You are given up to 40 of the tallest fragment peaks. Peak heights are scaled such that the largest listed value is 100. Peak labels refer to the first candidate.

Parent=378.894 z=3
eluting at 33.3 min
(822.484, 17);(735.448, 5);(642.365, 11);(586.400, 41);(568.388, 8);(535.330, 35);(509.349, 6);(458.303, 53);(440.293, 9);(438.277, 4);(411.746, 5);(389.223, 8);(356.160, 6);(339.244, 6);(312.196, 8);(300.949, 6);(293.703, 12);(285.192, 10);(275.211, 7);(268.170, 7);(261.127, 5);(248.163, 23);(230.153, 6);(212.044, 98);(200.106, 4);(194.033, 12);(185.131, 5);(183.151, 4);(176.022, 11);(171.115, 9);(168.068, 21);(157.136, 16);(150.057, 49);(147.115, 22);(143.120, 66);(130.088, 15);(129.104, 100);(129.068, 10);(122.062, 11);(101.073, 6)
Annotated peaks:
147.12 y1 +K
275.21 y2 +K
438.28 y3 +Y
535.33 y4 +P
268.17 y4^2
735.45 y6 +SI
822.48 y7 +S
411.75 y7^2
129.07 b2 +AG
200.11 b3 +A
129.10 y1-H2O
130.09 y1-NH3
101.07 a2
Ranking:
  AGAISSIPYKK	99%
Formula: C52H87N13O15
Share of listed intensity explained: 31%
Bond coverage: 8 of 10
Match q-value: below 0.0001
Stretches of unproven order: A1-G2, S6-I7

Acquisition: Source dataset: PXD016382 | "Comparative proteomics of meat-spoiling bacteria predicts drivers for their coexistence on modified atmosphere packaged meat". Recorded for this sample: material: bacterial cells; medium: meat simulation medium; time: exponential growth phase. The digesting enzyme was trypsin. Acquired on Q Exactive HF-X with HCD.